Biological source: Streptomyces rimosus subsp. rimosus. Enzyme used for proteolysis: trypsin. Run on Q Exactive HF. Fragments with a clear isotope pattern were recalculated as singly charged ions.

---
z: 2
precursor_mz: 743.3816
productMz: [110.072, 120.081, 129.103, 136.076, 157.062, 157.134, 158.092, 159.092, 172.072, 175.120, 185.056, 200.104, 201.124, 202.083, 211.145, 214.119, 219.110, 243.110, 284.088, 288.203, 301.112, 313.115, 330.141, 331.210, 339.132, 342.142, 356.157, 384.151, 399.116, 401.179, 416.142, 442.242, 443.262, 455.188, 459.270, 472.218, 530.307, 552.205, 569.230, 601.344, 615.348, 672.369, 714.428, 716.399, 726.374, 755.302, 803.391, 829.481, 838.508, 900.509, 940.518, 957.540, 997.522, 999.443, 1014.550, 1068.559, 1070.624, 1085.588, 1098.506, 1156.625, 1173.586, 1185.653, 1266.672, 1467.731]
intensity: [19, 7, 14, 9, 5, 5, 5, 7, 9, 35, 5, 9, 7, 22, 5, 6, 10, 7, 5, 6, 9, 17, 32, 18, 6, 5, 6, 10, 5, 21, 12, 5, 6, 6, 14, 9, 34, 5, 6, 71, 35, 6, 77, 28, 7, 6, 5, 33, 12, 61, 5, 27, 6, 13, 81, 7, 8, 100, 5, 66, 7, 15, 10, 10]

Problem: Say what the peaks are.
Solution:
175.120: y1 +R
331.210: y3 +GV
459.270: y4 +Q
530.307: y5 +A
601.344: y6 +A
714.428: y7 +L
900.509: y8 +W
1014.550: y9 +N
1085.588: y10 +A
1156.625: y11 +A
202.083: b2 +SN
330.141: b3 +Q
401.179: b4 +A
472.218: b5 +A
158.092: y1-NH3
442.242: y4-NH3
997.522: y9-NH3
1068.559: y10-NH3
185.056: b2-NH3
313.115: b3-NH3
384.151: b4-NH3
455.188: b5-NH3
569.230: b6-NH3
200.104: internal-QA
243.110: internal-NQ
159.092: Imm-W

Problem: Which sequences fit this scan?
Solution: SNQAANWLAAQGVR
Certainty: 0.99

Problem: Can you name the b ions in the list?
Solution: b2, b3, b4 and b5.